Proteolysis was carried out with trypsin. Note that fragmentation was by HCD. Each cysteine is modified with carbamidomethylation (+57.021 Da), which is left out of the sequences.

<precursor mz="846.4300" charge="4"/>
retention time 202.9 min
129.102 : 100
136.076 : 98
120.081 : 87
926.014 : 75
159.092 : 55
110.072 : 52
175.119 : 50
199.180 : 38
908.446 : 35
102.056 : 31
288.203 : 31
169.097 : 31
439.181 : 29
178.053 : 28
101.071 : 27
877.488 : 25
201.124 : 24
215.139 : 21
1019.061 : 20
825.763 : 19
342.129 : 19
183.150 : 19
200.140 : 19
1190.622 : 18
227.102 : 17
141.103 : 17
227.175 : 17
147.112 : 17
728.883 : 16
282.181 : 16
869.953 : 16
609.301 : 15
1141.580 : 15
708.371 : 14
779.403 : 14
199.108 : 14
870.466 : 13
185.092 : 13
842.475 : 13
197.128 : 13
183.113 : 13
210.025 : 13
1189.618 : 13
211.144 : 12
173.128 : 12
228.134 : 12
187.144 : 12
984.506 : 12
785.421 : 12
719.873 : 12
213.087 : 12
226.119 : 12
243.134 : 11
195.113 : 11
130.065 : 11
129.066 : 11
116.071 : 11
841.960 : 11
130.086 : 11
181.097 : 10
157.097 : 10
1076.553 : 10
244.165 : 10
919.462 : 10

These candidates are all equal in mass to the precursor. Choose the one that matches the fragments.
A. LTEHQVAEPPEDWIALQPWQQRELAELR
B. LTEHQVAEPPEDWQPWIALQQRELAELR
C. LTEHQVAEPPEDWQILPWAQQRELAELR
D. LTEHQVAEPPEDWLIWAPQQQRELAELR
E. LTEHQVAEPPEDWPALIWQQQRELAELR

Choice E, LTEHQVAEPPEDWPALIWQQQRELAELR.

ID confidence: 90%
Fragment matches:
926.01,y15^2
159.09,immonium W
110.07,immonium H
175.12,y1
908.45,b8
102.06,immonium E
288.20,y2
439.18,internal PPED
101.07,immonium Q
877.49,y14^2
215.14,b2
1019.06,y16^2
825.76,y20^3
342.13,internal PED
728.88,y11^2
282.18,internal PAL
609.30,b5
708.37,b6
779.40,b7
197.13,b2-H2O
1189.62,y19^2
187.14,a2
785.42,y12^2
719.87,y11-H2O^2
841.96,y13^2
1076.55,y17^2